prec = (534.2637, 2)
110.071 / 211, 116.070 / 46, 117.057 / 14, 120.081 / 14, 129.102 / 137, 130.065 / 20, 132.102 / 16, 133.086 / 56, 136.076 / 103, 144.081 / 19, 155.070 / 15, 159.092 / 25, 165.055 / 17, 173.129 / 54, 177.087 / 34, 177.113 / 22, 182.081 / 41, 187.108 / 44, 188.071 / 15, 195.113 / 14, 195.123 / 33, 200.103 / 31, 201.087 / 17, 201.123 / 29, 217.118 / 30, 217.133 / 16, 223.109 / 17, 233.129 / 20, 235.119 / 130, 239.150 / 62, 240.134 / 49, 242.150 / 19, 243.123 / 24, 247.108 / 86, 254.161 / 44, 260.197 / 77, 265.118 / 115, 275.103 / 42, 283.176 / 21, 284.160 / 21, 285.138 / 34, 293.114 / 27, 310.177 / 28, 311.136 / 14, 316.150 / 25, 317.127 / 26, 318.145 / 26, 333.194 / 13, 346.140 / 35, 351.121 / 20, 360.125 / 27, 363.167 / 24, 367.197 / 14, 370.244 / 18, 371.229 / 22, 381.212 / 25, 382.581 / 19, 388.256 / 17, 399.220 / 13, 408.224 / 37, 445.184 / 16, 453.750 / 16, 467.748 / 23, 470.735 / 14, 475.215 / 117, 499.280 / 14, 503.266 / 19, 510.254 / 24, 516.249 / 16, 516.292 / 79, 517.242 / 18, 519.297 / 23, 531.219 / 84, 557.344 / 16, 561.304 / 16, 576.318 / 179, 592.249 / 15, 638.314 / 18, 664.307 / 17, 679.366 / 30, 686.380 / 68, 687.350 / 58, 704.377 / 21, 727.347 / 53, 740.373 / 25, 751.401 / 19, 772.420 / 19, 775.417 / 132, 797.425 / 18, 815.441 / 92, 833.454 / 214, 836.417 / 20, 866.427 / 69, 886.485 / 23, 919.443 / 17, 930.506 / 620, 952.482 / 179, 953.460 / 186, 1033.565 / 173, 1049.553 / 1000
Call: EYAQGMQKL
Probability correct: 99%
Alternatives: none
Error: +1.0 ppm | Intensity explained: 16% | Cleavages seen: 7 of 8 | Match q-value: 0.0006
Peak annotations: 132.102 -> y1, 136.076 -> imm(Y), 260.197 -> y2, 265.118 -> a2, 275.103 -> b2-H2O, 293.114 -> b2, 346.140 -> b3-H2O, 370.244 -> y3-H2O, 371.229 -> y3-NH3, 388.256 -> y3, 519.297 -> y4, 531.219 -> b5-H2O, 576.318 -> y5, 687.350 -> y6-NH3, 704.377 -> y6, 775.417 -> y7
Further peaks fit a co-eluting peptide: LSDLQEAKY, charge 2, m/z 533.77; its peaks: 182.081 -> y1, 201.123 -> b2, 310.177 -> y2, 316.150 -> b3, 381.212 -> y3, 510.254 -> y4, 638.314 -> y5, 751.401 -> y6, 866.427 -> y7, 953.460 -> y8

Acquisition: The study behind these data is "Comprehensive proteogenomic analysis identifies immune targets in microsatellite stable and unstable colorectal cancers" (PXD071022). The analysed material came from Homo sapiens. Conditions of this sample: material: primary tumor tissue (colon); clinical group: colorectal adenocarcinoma; extract: HLA class I peptides (W6/32 immunoprecipitation). No protease digestion was performed before the peptides were measured. The spectra were recorded on Orbitrap Ascend.